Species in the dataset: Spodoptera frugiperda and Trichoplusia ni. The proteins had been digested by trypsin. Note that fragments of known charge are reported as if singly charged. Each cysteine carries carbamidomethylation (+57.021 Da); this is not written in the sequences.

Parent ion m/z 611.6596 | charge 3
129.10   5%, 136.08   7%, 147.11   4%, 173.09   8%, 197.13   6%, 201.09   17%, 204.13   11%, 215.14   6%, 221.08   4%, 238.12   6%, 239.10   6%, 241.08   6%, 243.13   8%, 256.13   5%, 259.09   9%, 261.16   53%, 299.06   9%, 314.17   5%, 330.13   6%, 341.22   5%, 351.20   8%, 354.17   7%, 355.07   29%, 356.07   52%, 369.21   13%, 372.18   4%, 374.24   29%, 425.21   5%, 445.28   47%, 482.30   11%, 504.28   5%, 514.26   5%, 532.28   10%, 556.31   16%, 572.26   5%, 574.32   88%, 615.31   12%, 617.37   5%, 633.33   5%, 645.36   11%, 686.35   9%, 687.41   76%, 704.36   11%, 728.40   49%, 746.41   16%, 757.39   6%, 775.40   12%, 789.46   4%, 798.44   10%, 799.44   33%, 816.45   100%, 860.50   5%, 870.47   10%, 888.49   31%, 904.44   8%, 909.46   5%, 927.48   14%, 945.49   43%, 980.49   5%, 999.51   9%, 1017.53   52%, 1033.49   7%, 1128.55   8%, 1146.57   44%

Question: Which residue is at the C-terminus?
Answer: Residue: lysine (K).

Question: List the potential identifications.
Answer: LPGTIYTAAEEIEALGGK
Certainty: almost certain, 99%

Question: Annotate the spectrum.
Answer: y1-H2O (129.10), immonium Y (136.08), y1 (147.11), int. TA (173.09), int. TI-H2O (197.13), int. AE (201.09), y2 (204.13), int. TI (215.14), int. PGT-H2O (238.12), int. EE-H2O (241.08), int. EI (243.13), int. PGT (256.13), int. EE (259.09), y3 (261.16), int. IEA (314.17), int. AEE (330.13), a4 (341.22), b4-H2O (351.20), int. EEI-H2O (354.17), b4 (369.21), int. EEI (372.18), y4 (374.24), y5 (445.28), b5 (482.30), int. PGTIY (532.28), y6-H2O (556.31), y6 (574.32), a6 (617.37), b6 (645.36), y7 (687.41), b7-H2O (728.40), b7 (746.41), y8-H2O (798.44), b8-H2O (799.44), y8 (816.45), b9-H2O (870.47), b9 (888.49), y9-H2O (927.48), y9 (945.49), b10-H2O (999.51), b10 (1017.53), b11-H2O (1128.55), b11 (1146.57)

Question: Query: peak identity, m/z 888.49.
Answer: What appears at m/z 888.49 is b9, namely the first 9 residues (LPGTIYTAA), charge 1+.

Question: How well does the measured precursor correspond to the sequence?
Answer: m/z calculated: 611.6595. Resulting error: +0.1 ppm.

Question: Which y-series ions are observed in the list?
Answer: y1, y2, y3, y4, y5, y6, y7, y8 and y9.

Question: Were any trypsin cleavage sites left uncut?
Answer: Missed cleavages: none.